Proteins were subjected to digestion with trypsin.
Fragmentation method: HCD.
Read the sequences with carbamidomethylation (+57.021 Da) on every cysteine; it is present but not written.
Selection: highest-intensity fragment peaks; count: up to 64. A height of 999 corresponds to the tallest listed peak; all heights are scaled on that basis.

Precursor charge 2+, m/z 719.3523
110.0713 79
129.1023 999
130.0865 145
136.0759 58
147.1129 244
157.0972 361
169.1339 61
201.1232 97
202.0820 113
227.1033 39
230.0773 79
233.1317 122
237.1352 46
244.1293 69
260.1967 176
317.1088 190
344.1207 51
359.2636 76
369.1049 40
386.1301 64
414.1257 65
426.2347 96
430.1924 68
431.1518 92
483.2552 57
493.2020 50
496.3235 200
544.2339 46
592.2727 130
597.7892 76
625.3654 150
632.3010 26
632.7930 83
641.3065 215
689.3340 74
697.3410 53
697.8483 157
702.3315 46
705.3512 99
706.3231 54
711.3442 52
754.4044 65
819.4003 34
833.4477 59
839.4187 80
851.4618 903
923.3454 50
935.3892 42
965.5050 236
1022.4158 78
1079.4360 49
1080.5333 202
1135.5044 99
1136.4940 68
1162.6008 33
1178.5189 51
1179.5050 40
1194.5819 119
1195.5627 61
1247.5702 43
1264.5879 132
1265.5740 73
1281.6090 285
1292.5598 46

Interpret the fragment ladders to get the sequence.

The precursor m/z of 719.3523 at charge 2+ translates to a neutral mass of 1436.690 Da.

The y ladder begins at 19.018 (water plus a proton) and is read from the C-terminus:
y1 147.1129: +128.0951 = K
y2 260.1967: +113.0838 = L/I
y3 359.2636: +99.0669 = V
y4 496.3235: +137.0599 = H
y5 625.3654: +129.0419 = E
y6 754.4044: +129.0390 = E
y7 851.4618: +97.0574 = P
y8 965.5050: +114.0432 = N
y9 1080.5333: +115.0283 = D
y10 1194.5819: +114.0486 = N
y11 1281.6090: +87.0271 = S
Between the last y ion and the whole peptide (MH+): 156.09 = possibly R, or G + V (order not shown)

b ions in order from the N-terminus, measured from a proton (1.007):
b(n) 157.0972: +156.0899 = possibly R, or G + V (order not shown)
b(n) 244.1293: +87.0321 = S
b(n) 1079.4360: +835.3067 = a gap that this step does not resolve
b(n) 1178.5189: +99.0829 = V
Remainder from the last b ion to MH+ minus water: 241.17 = possibly K + L/I (order not shown)

Together the steps give [156.0899 Da]SNDNPEEHVLK, with each open stretch written as its mass. Any L could be I.

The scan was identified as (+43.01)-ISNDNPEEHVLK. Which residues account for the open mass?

156.0899 Da is (+43.01)-I, whose residues add up to 156.090.
Calculated mass 1436.690 Da; observed 1436.690 Da.

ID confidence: very strong
Matched peaks: 147.11 -> y1, 260.20 -> y2, 359.26 -> y3, 496.32 -> y4, 625.37 -> y5, 754.40 -> y6, 851.46 -> y7, 426.23 -> y7 2+, 965.51 -> y8, 483.26 -> y8 2+, 1080.53 -> y9, 1194.58 -> y10, 597.79 -> y10 2+, 1281.61 -> y11, 641.31 -> y11 2+, 157.10 -> b1, 244.13 -> b2, 1079.44 -> b9, 1178.52 -> b10, 130.09 -> y1-NH3, 833.45 -> y7-H2O, 1264.59 -> y11-NH3, 632.30 -> y11-H2O 2+, 632.79 -> y11-NH3 2+, 129.10 -> a1, 202.08 -> SN internal, 227.10 -> PE internal, 230.08 -> ND internal, 237.14 -> HV internal, 317.11 -> SND internal, 344.12 -> NDN internal, 431.15 -> SNDN internal, 493.20 -> PEEH internal, 592.27 -> PEEHV internal, 705.35 -> PEEHVL internal, 110.07 -> imm(H)